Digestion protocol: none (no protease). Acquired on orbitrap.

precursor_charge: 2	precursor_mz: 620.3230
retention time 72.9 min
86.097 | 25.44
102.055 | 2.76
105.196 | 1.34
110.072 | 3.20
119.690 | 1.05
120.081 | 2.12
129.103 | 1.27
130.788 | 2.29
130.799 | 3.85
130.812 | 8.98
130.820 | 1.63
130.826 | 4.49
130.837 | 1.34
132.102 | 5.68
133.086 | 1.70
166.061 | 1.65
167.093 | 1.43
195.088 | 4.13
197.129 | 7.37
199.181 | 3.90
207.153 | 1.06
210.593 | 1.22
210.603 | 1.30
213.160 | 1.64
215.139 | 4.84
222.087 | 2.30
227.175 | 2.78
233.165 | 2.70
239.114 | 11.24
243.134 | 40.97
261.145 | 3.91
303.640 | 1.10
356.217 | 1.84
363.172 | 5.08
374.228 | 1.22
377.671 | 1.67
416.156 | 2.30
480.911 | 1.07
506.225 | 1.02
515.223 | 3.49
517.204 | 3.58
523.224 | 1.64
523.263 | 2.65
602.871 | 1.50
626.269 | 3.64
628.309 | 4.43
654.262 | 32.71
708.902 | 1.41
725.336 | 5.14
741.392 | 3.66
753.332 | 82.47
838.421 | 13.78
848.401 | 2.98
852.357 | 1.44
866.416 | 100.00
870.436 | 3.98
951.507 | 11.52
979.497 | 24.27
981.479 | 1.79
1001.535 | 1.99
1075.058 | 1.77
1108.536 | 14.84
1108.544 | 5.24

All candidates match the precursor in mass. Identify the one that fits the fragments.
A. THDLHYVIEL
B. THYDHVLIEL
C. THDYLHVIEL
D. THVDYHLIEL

B, peptide THYDHVLIEL. The b and y ions that match come to 8 for A, 11 for B, 9 for C and 9 for D.

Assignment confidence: 99%
Peak annotations: 86.097: Imm-L/I | 102.055: Imm-E | 110.072: Imm-H | 132.102: y1 | 199.181: int LI-CO | 213.160: int VL | 227.175: int LI | 239.114: b2 | 243.134: y2-H2O | 261.145: y2 | 356.217: y3-H2O | 374.228: y3 | 416.156: int HYD | 515.223: int YDHV | 517.204: b4 | 626.269: a5 | 654.262: b5 | 725.336: a6 | 753.332: b6 | 838.421: a7 | 848.401: b7-H2O | 866.416: b7 | 951.507: a8 | 979.497: b8 | 1001.535: y8 | 1108.544: b9